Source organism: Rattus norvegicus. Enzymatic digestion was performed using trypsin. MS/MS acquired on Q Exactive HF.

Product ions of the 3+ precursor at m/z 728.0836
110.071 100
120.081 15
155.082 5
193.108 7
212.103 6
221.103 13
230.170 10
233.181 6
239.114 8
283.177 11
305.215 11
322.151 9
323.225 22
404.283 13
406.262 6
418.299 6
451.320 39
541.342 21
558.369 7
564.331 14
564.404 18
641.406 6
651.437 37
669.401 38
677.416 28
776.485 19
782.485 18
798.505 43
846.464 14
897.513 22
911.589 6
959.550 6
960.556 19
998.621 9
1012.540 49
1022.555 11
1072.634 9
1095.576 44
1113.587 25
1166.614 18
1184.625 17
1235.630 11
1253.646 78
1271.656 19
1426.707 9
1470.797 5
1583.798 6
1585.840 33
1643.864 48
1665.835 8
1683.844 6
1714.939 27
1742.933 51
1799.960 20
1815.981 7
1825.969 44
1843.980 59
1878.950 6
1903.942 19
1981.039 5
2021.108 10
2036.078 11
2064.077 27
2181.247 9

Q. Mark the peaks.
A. 110.071 immonium H, 120.081 immonium F, 305.215 whole tag, 404.283 b1+, 451.320 y1+, 541.342 b2+, 564.404 y2+, 641.406 a3+, 651.437 y3+, 669.401 b3+, 782.485 b4+, 798.505 y4+, 897.513 b5+, 911.589 y5+, 998.621 y6+, 1012.540 b6+, 1095.576 b7-H2O+, 1113.587 b7+, 1166.614 b8-H2O+, 1184.625 b8+, 1253.646 b9-H2O+, 1271.656 b9+

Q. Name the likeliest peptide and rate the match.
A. [TMTpro]-VHQLDDTASIFSLK[TMTpro] - 0.99

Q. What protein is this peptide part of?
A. Cyclin-dependent kinase 18 (Cdk18, O35832), residues 409 to 422.

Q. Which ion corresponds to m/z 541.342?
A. m/z 541.342 is assigned as b2+, that is, the first 2 residues (VH), charge 1+.